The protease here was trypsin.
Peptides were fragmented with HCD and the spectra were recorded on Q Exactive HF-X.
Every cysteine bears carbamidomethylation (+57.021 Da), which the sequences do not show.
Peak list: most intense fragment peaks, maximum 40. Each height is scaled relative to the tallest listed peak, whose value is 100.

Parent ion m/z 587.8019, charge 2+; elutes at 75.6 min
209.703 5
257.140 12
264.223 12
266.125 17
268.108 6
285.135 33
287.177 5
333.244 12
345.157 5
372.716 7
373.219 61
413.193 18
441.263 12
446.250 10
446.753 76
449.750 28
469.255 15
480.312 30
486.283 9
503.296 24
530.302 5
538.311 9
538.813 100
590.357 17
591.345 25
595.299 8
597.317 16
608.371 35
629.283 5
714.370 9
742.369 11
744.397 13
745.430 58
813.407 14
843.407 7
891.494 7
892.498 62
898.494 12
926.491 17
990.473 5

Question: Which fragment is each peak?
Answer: 264.223 = y2 +LK[+4.0251], 843.407 = y6, 990.473 = y7 +F, 469.255 = b4, 597.317 = b5 +Q, 744.397 = b6 +F, 333.244 = y3-H3PO4, 480.312 = y4-H3PO4, 608.371 = y5-H3PO4, 745.430 = y6-H3PO4, 373.219 = y6-H3PO4²⁺, 892.498 = y7-H3PO4, 446.753 = y7-H3PO4²⁺, 503.296 = y8-H3PO4²⁺, 813.407 = b7-H3PO4, 926.491 = b8-H3PO4, 441.263 = a4, 538.813 = prec-H3PO4²⁺, 257.140 = int. FH-CO, 266.125 = int. HQ, 285.135 = int. FH, 413.193 = int. FHQ

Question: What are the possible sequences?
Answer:
1. ALFHQFS[+79.9663]LK[+4.0251] | high, 99%

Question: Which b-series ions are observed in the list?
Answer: b4, b5 and b6.

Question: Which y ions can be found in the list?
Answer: y2, y6 and y7.

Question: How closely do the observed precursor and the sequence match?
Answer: The expected m/z is 587.8016, making the error +0.6 ppm.

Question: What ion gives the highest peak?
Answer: The ion prec-H3PO4²⁺ gives the peak at m/z 538.813; it corresponds to the whole peptide after loss of phosphoric acid.